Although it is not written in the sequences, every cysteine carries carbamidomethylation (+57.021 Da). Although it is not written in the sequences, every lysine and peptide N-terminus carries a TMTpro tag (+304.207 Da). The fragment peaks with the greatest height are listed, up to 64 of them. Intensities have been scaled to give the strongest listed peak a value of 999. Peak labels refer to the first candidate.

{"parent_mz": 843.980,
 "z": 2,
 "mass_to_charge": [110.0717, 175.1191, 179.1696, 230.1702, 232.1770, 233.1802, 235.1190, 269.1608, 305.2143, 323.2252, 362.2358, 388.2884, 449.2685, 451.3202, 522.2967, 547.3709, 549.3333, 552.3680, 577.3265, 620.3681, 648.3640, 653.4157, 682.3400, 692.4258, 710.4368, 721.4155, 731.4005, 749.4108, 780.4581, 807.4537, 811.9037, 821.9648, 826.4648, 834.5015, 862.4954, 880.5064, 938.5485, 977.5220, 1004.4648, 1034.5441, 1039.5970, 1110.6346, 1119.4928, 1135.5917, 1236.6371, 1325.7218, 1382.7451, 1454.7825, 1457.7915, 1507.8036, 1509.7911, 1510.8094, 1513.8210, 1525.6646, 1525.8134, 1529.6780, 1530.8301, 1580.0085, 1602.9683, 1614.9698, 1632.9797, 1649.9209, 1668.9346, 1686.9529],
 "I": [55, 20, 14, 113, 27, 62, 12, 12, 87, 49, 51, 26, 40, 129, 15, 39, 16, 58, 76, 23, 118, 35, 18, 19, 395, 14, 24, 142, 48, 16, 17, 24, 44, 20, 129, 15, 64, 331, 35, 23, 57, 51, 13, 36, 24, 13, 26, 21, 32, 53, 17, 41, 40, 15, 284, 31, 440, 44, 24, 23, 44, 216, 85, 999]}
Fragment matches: y1 +K at 451.32, y2 +T at 552.37, y3 +T at 653.42, y4 +G at 710.44, y6 +LN(deam) at 938.55, y7 +T at 1039.60, y8 +A at 1110.63, y10 +SQ at 1325.72, b1 +G at 362.24, b2 +S at 449.27, b3 +Q at 577.33, b4 +A at 648.36, b5 +T at 749.41, b6 +L at 862.50, b7 +N(deam) at 977.52, b8 +G at 1034.54, b9 +T at 1135.59, b10 +T at 1236.64, y4-H2O at 692.43, y5-H2O at 807.45, b5-H2O at 731.40, a3 at 549.33, a4 at 620.37, a5 at 721.42, a6 at 834.50, p at 1686.95, whole tag at 305.21
What it could be:
  GSQATLN(deam)GTTK: confident
Mods: deamidation on N7
Formula: C59[13C]14H125N15[15N]4O25
Calculated mass: 1685.9445 Da
Protein's organism: Python bivittatus
Observed mass: 1685.945 Da

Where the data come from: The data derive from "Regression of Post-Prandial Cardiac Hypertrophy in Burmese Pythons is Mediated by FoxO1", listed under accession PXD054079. Sample from Python bivittatus. Sample conditions: material: heart ventricle tissue; mixed: pooled feeding timepoints (TMT multiplex). Protease: trypsin. Instrument | Q Exactive HF-X. The software merged each recognised isotope cluster into one peak at charge 1.